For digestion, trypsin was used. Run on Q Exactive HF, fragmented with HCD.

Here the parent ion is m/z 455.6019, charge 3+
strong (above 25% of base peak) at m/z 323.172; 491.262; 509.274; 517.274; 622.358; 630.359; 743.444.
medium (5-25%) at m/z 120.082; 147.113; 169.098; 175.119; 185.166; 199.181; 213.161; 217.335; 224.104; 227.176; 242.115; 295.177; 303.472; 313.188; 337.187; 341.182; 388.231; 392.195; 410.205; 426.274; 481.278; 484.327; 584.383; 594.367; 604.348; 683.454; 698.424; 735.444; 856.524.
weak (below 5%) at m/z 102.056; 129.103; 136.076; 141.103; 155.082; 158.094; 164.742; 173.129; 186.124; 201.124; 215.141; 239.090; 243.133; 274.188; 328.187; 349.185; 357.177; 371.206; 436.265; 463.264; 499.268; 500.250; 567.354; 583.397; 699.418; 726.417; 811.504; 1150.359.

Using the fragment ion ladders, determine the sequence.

Since the precursor at m/z 455.6019 has charge 3+, its neutral mass is 1363.784 Da.

y ions read from the C-terminal end; the starting point is water plus a proton (19.018):
y1 175.119: +156.101 = R
y2 274.188: +99.069 = V
y3 388.231: +114.043 = N
y4 517.274: +129.043 = E
y5 630.359: +113.085 = L/I
y6 743.444: +113.085 = L/I
y7 856.524: +113.080 = L/I
Going from the last y ion to the whole peptide (MH+): 508.27 = a gap of unknown composition

The b series goes from the N-terminus, and its starting value is a proton (1.007):
b2 169.098: +168.091 = a gap (could be A + P, in either order)
b4 323.172: +154.074 = a gap (could be G + P, in either order)
b5 410.205: +87.033 = S
b6 509.274: +99.069 = V
b7 622.358: +113.084 = L/I
b8 735.444: +113.086 = L/I

That gives [168.091 Da][154.074 Da]SVLLLENVR; these steps do not settle the rest. Mass does not tell L from I, so L stands for either.

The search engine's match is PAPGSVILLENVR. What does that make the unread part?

Gap 168.091 -> PA (168.090)
Gap 154.074 -> PG (154.074)
Whole peptide: calculated 1363.782 Da, measured 1363.784.

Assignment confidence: almost certain
Peak identities:
mz,ion
102.06,immonium E
141.10,a2
155.08,internal PG
158.09,y1-NH3
169.10,b2
175.12,y1
185.17,internal VI-CO
199.18,internal IL-CO
213.16,internal VI
215.14,internal LE-CO
224.10,internal PGS-H2O
227.18,internal IL
242.12,internal PGS
243.13,internal LE
274.19,y2
295.18,a4
323.17,b4
341.18,internal PGSV
357.18,internal LEN
371.21,y3-NH3
388.23,y3
392.20,b5-H2O
410.21,b5
481.28,a6
491.26,b6-H2O
499.27,y4-H2O
500.25,y4-NH3
509.27,b6
517.27,y4
567.35,internal PGSVIL
594.37,a7
604.35,b7-H2O
622.36,b7
630.36,y5
726.42,y6-NH3
735.44,b8
743.44,y6
856.52,y7